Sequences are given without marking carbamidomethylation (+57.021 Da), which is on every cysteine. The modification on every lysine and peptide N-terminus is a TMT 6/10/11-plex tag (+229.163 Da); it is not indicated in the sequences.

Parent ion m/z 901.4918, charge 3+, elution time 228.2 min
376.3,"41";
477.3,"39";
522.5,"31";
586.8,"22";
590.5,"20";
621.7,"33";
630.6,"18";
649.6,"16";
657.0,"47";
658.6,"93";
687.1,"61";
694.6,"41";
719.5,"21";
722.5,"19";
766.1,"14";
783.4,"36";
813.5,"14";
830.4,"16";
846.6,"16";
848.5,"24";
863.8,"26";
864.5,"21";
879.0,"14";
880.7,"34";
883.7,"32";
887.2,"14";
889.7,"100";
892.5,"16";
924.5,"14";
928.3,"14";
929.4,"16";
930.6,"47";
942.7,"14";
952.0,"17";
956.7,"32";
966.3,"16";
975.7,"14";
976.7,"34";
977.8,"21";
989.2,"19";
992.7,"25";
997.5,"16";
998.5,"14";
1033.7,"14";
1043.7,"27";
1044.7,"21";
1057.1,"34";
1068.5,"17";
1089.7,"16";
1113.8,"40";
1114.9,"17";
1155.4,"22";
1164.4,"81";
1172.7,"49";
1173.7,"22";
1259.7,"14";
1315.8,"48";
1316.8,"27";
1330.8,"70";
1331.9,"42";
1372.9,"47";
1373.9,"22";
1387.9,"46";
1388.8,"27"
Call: GPLSQAFLESAGPELQEELTK
Chance of being right: 99%
Mods: only the fixed ones | Calculated monoisotopic mass: 2701.4580 Da | Precursor mass error: -1.6 ppm | Matched intensity: 70%
Annotation: y1 at 376.3; y2 at 477.3; y3 at 590.5; y4 at 719.5; y5 at 848.5; y6 at 976.7; y7 at 1089.7; y9 at 1315.8; y9++ at 658.6; y10 at 1372.9; y10++ at 687.1; y11++ at 722.5; y12++ at 766.1; y14++ at 887.2; b6 at 783.4; b7 at 930.6; b8 at 1043.7; b9 at 1172.7; b10 at 1259.7; b10++ at 630.6; b11 at 1330.8; b12 at 1387.9; b12++ at 694.6; b16++ at 928.3; b17++ at 992.7; b18++ at 1057.1; b19++ at 1113.8; b20++ at 1164.4; b10-H2O++ at 621.7; b11-H2O++ at 657.0; b20-H2O++ at 1155.4; y13++ or y5-H2O at 830.4; y6 iso1 at 977.8; b8 iso1 at 1044.7; b9 iso1 at 1173.7; y9 iso1 at 1316.8; b11 iso1 at 1331.9; y10 iso1 at 1373.9; b12 iso1 at 1388.8

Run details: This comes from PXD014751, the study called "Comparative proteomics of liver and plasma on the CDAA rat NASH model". Organism: Rattus norvegicus. Rats were fed a choline-deficient L-amino acid-defined (CDAA) diet with cholesterol to induce NASH or a choline-supplemented (CSAA) control diet, and liver and plasma were profiled by TMT proteomics at 12 weeks to find fibrosis-predictive plasma biomarkers. Healthy and diseased animals were distributed equally across TMT plexes, and the results were integrated with liver RNA-Seq and histology. Sample details: strain: Han Wistar (RjHan:WI); time: 12 weeks on diet; diet: CDAA and CSAA animals mixed in one TMT plex. Peptides were produced with trypsin as the protease. Measured on Orbitrap Fusion Lumos (CID). Fragments were measured at unit resolution, so match them within 0.5 m/z.